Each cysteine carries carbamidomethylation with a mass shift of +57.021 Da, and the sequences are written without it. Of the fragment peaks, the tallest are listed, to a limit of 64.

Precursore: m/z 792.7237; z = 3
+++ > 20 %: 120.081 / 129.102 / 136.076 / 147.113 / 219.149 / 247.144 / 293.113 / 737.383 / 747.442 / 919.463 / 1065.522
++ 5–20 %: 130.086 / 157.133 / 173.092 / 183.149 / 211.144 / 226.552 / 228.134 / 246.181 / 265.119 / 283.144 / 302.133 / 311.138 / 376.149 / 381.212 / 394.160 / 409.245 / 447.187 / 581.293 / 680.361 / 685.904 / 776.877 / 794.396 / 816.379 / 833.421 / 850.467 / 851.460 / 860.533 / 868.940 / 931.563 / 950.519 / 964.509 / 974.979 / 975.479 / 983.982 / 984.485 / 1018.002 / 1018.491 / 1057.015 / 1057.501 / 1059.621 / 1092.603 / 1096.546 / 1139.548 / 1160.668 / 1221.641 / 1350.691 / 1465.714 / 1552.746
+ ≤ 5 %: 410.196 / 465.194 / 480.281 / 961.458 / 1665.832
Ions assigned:
147.113: y1+ +K
246.181: y2+ +V
409.245: y3+ +Y
581.293: y5+ +GD
680.361: y6+ +V
737.383: y7+ +G
850.467: y8+ +I
964.509: y9+ +N
1092.603: y10+ +K
1221.641: y11+ +E
1350.691: y12+ +E
1465.714: y13+ +D
1552.746: y14+ +S
776.877: y14++
1665.832: y15+ +L
833.421: y15++
868.940: y16++ +A
919.463: y17++ +T
983.982: y18++ +E
1065.522: y19++ +Y
247.144: b2+ +VF
129.102: y1-H2O+
130.086: y1-NH3+
974.979: y18-H2O++
219.149: a2+
173.092: internal TA
228.134: internal NI
265.119: internal YE-CO
283.144: internal FY-CO
293.113: internal YE
302.133: internal ETA
311.138: internal FY
376.149: internal YET-H2O
394.160: internal YET
465.194: internal YETA
120.081: immonium F
136.076: immonium Y
975.479: y18-H2O++ M+1
984.485: y18++ M+1
ID: VFYETALSDEEKNIGVGDYVK
Confidence: firm
Modifications: none
Monoisotopic mass: 2375.1533 Da
Share of listed intensity explained: 78%
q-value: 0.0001
Protein: Endonuclease MutS2 (mutS2, H9UAQ2)
Protein positions: 643-663
Precursor neutral mass: 2375.149 Da
Order not shown by the fragments: V1-F2, G17-D18

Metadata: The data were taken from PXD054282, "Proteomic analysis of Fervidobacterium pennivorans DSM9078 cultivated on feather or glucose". The sample analysed here came from Fervidobacterium pennivorans DSM 9078. The study asks which enzymes the thermophilic anaerobe Fervidobacterium pennivorans DSM 9078 uses to degrade chicken feather keratin. Cells were grown with feather or glucose as the sole carbon source, and both the cellular proteome and the exoproteome were analysed by label-free shotgun proteomics. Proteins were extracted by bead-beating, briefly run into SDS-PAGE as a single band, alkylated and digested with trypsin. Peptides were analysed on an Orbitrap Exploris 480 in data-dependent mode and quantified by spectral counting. Experimental condition: strain: DSM 9078; genome: CP003260. The protease here was trypsin. The data come from Orbitrap Exploris 480.